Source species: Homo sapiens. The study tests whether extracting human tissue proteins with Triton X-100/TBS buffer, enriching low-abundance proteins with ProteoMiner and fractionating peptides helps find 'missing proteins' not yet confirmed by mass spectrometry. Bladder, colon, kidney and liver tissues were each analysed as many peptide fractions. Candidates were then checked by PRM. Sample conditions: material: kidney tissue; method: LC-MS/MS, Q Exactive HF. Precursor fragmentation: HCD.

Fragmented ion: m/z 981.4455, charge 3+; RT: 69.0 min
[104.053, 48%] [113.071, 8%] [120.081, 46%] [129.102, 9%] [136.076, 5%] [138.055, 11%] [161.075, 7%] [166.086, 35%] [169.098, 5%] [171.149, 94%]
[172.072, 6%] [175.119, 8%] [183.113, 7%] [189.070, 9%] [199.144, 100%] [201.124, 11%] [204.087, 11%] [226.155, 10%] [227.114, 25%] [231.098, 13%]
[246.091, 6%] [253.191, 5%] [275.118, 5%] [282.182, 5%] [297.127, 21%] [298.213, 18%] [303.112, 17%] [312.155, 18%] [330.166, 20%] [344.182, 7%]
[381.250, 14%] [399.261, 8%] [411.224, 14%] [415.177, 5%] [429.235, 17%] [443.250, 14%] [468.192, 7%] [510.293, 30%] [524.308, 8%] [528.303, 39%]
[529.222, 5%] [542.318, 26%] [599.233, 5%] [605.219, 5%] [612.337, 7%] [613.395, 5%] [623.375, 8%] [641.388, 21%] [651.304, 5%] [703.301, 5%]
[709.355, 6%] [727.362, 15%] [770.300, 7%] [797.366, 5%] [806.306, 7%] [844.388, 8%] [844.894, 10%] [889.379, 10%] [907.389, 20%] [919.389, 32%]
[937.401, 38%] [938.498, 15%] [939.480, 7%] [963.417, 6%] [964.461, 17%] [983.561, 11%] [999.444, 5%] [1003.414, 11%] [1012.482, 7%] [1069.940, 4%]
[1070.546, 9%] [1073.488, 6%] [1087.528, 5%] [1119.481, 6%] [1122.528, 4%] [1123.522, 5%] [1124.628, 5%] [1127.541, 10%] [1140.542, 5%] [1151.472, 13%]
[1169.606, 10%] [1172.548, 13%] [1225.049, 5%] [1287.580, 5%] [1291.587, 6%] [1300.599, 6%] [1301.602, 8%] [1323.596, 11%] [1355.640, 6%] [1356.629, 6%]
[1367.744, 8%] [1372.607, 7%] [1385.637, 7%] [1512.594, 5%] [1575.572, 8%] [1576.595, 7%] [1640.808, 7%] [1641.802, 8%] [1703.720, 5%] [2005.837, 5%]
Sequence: VVVTEIPKEEKDPGMGAM[Oxidation]GGMGGGMGGGMF [very low, 30%]; else VVVTEIPKEEKDPGMGAMGGM[Oxidation]GGGMGGGMF [very low, 30%]; else VVVTEIPKEEKDPGM[Oxidation]GAMGGMGGGMGGGMF [very low, 30%]
The doubt is over which residue is modified.
Protein match: 60 kDa heat shock protein, mitochondrial (HSPD1, P10809)
Observed mass: 2941.315 Da
Fragment assignments, taking the likeliest candidate: 104.053 -> immonium M; 120.081 -> immonium F; 161.075 -> int. GM-CO; 166.086 -> y1; 171.149 -> a2; 172.072 -> int. GGG; 183.113 -> int. VT-H2O; 189.070 -> int. GM; 199.144 -> b2; 201.124 -> int. VT; 226.155 -> int. PK; 231.098 -> int. TE; 246.091 -> int. GMG; 297.127 -> y2; 298.213 -> b3; 303.112 -> int. GGMG; 312.155 -> int. VTE-H2O; 330.166 -> int. VTE; 344.182 -> int. TEI; 381.250 -> b4-H2O; 399.261 -> b4; 429.235 -> int. VVTE; 443.250 -> int. VTEI; 468.192 -> y5; 510.293 -> b5-H2O; 528.303 -> b5; 599.233 -> y6; 612.337 -> int. PKEEK; 613.395 -> a6; 623.375 -> b6-H2O; 641.388 -> b6; 727.362 -> int. PKEEKD; 770.300 -> y9; 1119.481 -> y24-CH4SO++; 1124.628 -> b10; 1151.472 -> y24++; 1172.548 -> b24++; 1323.596 -> b28++; 1367.744 -> b12; 1372.607 -> y28++